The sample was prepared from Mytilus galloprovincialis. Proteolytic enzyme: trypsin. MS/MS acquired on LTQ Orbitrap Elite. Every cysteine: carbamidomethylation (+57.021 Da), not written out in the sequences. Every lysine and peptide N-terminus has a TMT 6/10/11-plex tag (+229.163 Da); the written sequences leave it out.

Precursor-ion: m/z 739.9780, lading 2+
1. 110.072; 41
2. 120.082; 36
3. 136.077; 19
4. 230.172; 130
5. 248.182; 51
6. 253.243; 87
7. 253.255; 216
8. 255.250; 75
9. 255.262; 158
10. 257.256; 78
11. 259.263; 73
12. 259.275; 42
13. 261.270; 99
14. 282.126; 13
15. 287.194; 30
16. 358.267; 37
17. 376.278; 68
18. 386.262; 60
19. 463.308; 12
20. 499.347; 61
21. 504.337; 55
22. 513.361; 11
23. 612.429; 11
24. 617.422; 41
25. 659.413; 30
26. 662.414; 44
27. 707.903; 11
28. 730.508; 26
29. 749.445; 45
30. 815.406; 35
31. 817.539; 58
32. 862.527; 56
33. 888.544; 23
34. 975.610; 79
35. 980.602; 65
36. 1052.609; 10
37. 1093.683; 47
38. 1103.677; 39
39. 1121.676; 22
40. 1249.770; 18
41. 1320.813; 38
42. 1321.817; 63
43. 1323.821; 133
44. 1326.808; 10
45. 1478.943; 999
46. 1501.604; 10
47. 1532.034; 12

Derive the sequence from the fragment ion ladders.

The precursor ion at m/z 739.9780 carries charge 2+, so its neutral mass is 1477.941 Da.

With water plus a proton (19.018) as the starting point, the y ladder from the C-terminus reads:
y1 376.278: +357.260 = K(+229.16)
y2 504.337: +128.059 = Q
y3 617.422: +113.085 = L/I
y4 730.508: +113.086 = L/I
y5 817.539: +87.031 = S
y6 980.602: +163.063 = Y
y7 1093.683: +113.081 = L/I
The gap from the last y ion to the whole peptide (MH+) is 385.27, which corresponds to a gap that could be R, or G + V, after taking off the terminal +229.16

b fragments, read from the N-terminus, starting with one proton (1.007):
b1 287.194: +286.187 = G with the terminal +229.16
b2 386.262: +99.068 = V
b3 499.347: +113.085 = L/I
b4 662.414: +163.067 = Y
b5 749.445: +87.031 = S
b6 862.527: +113.082 = L/I
b7 975.610: +113.083 = L/I
b8 1103.677: +128.067 = Q
From the final b ion to the whole peptide (MH+ minus water): 357.26 = K(+229.16)

With a calculated mass of 1477.927 Da, GVLYSLIQK is the matched peptide. The masses do not tell L from I, so that choice is not read from the ladders.

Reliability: 99%
What each peak is: 136.077 -> imm. Y, 230.172 -> whole tag, 287.194 -> b1+, 358.267 -> a2+, 376.278 -> y1+, 386.262 -> b2+, 499.347 -> b3+, 504.337 -> y2+, 617.422 -> y3+, 662.414 -> b4+, 730.508 -> y4+, 749.445 -> b5+, 817.539 -> y5+, 862.527 -> b6+, 975.610 -> b7+, 980.602 -> y6+, 1093.683 -> y7+, 1103.677 -> b8+, 1478.943 -> p+